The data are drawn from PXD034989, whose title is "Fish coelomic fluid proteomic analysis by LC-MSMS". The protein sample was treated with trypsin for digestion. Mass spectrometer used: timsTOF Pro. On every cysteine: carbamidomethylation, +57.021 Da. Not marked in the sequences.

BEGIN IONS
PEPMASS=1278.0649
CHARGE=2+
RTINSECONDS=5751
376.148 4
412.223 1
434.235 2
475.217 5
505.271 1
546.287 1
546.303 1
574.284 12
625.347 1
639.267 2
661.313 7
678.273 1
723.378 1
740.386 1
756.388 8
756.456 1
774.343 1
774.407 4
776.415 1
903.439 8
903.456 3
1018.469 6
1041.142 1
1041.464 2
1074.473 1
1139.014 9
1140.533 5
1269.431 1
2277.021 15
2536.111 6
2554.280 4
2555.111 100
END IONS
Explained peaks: 376.148 b3+, 434.235 y3+, 475.217 b4+, 505.271 y4+, 546.287 a5+, 574.284 b5+, 625.347 int. PVVSIE, 661.313 b6+, 756.388 b7-H2O+, 774.407 b7+, 903.439 b8+, 1018.469 b9+, 1139.014 y19++, 2277.021 y19+, 2555.111 prec+
Sequences that fit:
  DYPVVSIEDPFDQDDWEAWTK	99%
Modifications: none
Formula: C117H159N25O40
Calculated monoisotopic mass: 2554.1176 Da
Precursor mass error: -0.9 ppm
Share of listed intensity explained: 85%
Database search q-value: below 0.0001
Observed mass: 2554.115 Da